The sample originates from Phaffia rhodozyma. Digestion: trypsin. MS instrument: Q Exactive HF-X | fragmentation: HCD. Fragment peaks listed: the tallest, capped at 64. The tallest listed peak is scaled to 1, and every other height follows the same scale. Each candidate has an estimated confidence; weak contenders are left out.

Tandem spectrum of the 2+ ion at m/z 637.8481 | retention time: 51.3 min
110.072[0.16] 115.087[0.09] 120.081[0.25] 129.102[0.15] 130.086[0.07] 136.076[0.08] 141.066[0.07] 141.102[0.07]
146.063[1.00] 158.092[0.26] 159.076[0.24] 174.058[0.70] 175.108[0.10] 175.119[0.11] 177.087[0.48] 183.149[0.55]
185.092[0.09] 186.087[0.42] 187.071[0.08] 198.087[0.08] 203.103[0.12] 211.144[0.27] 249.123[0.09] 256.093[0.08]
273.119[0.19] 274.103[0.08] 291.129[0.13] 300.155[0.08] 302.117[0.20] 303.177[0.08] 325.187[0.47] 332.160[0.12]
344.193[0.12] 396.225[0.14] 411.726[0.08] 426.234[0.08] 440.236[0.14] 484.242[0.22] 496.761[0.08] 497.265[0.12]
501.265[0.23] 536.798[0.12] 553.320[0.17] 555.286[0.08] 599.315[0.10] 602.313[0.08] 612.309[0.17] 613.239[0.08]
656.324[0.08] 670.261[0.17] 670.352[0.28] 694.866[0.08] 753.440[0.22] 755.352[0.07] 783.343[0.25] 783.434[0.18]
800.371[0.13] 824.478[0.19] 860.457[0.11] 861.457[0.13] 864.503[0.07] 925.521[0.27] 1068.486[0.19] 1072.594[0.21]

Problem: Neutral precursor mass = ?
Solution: The calculation (m/z − 1.00728) × 2 returns 1273.682 Da.

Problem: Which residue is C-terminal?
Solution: Arginine, R.

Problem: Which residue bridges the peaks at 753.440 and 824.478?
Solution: Difference 71.038, in line with alanine (A) (residue mass 71.037).

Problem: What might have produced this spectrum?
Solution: TTFTATVLHGAR 0.99

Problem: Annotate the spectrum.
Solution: 110.07 = imm H, 120.08 = imm F, 158.09 = y1-NH3, 175.11 = a2, 175.12 = y1, 185.09 = b2-H2O, 203.10 = b2, 303.18 = y3, 332.16 = b3-H2O, 440.24 = y4, 536.80 = y10(2+), 553.32 = y5, 753.44 = y7, 824.48 = y8, 925.52 = y9, 1072.59 = y10

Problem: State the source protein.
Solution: Sorbitol dehydrogenase (A0A0F7SRA0), residues 2 to 13.

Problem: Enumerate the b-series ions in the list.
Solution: b2.